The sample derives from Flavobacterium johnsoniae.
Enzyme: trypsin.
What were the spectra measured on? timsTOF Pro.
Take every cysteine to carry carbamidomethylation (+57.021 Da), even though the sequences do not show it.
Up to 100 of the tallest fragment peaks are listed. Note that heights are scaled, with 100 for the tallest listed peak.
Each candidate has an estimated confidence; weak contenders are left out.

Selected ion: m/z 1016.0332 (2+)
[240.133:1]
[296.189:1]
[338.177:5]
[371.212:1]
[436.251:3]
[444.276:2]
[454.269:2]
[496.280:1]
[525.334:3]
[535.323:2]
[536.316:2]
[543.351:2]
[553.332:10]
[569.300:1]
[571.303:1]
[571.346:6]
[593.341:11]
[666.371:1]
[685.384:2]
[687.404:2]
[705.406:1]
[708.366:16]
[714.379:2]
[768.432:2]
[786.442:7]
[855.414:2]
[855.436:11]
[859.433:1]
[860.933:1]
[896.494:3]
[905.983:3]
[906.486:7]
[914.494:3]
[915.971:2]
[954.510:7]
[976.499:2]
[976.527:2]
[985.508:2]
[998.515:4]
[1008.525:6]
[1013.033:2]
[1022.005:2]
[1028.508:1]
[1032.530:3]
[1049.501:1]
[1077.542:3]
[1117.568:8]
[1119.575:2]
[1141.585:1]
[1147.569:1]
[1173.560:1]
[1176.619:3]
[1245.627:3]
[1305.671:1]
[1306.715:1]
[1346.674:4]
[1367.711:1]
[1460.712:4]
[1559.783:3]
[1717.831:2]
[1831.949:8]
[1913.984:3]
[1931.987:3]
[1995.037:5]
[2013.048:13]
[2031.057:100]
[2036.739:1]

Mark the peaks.
m/z 338.177: y2
m/z 536.316: y4
m/z 593.341: y5
m/z 708.366: y6
m/z 855.436: y7
m/z 954.510: y8
m/z 1117.568: y9
m/z 1245.627: y10
m/z 1346.674: y11
m/z 1460.712: y12
m/z 1559.783: y13
m/z 1717.831: y15
m/z 859.433: y15^2
m/z 915.971: y16^2
m/z 1931.987: y17
m/z 571.346: b6
m/z 685.384: b7
m/z 786.442: b8
m/z 914.494: b9
m/z 1077.542: b10
m/z 1176.619: b11
m/z 1913.984: y17-H2O
m/z 454.269: b5-H2O
m/z 553.332: b6-H2O
m/z 768.432: b8-H2O
m/z 896.494: b9-H2O
m/z 1305.671: b12-H2O
m/z 543.351: a6
m/z 2031.057: precursor

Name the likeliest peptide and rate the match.
VTLGTVNTQYVFN(deam)GVVYR [99%]

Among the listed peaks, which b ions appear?
b6, b7, b8, b9, b10 and b11.

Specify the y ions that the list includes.
y2, y4, y5, y6, y7, y8, y9, y10, y11, y12, y13, y15, y16 and y17.